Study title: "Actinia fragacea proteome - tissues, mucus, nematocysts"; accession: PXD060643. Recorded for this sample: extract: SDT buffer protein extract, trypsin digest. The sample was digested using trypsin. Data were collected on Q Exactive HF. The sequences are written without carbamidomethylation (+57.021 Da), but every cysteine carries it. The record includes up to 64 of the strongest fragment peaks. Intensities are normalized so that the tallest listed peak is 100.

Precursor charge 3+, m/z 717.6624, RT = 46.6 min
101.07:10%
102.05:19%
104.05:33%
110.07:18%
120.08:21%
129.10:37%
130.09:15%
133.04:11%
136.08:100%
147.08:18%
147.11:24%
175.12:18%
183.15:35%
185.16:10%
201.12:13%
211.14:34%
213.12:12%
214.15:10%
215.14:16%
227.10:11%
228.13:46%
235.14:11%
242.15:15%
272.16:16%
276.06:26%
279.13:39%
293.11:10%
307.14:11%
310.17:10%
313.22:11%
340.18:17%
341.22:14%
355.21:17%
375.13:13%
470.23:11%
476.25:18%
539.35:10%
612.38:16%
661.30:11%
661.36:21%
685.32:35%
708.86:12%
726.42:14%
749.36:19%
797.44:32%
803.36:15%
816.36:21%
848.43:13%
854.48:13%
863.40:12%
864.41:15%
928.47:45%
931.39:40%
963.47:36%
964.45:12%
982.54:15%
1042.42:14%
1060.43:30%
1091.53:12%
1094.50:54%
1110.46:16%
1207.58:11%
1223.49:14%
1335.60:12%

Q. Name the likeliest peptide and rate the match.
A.
  KPLTVEEMYEDMSQDHAK: 0.99

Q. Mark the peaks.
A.
| m/z | ion |
|---|---|
| 101.07 | Imm-Q |
| 102.05 | Imm-E |
| 104.05 | Imm-M |
| 110.07 | Imm-H |
| 129.10 | y1-H2O |
| 130.09 | y1-NH3 |
| 136.08 | Imm-Y |
| 147.11 | y1 |
| 201.12 | y2-NH3 |
| 355.21 | y3 |
| 470.23 | y4 |
| 539.35 | b5 |
| 685.32 | y6 |
| 797.44 | b7 |
| 816.36 | y7 |
| 928.47 | b8 |
| 931.39 | y8 |
| 1042.42 | y9-H2O |
| 1060.43 | y9 |
| 1091.53 | b9 |
| 1223.49 | y10 |
| 1335.60 | b11 |